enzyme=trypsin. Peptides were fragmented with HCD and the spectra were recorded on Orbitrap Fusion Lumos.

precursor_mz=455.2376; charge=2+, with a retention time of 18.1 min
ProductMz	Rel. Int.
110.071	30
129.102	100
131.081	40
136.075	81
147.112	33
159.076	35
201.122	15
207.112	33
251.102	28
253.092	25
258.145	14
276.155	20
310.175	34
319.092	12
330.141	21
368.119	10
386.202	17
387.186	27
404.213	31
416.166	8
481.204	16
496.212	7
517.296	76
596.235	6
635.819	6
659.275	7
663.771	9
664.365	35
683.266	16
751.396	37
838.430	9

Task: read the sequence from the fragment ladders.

Since the precursor at m/z 455.2376 has charge 2+, its neutral mass is 908.461 Da.

y-ion ladder, read starting at the C-terminus, from H2O plus a proton (19.018):
y1 147.112: +128.094 = K
y2 276.155: +129.043 = E
y3 404.213: +128.058 = Q
y4 517.296: +113.083 = L/I
y5 664.365: +147.069 = F
y6 751.396: +87.031 = S
y7 838.430: +87.034 = S
Last y ion to MH+: 71.04 = A

Assigned peptide ASSFIQEK, theoretical mass 908.460 Da. Note that the steps do not separate L from I.

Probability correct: 0.99
Fragment annotation: 129.102 (y1-H2O); 517.296 (y4); 131.081 (a2); 751.396 (y6); 664.365 (y5); 159.076 (b2); 147.112 (y1); 404.213 (y3); 387.186 (y3-NH3); 276.155 (y2); 386.202 (y3-H2O); 258.145 (y2-H2O); 838.430 (y7)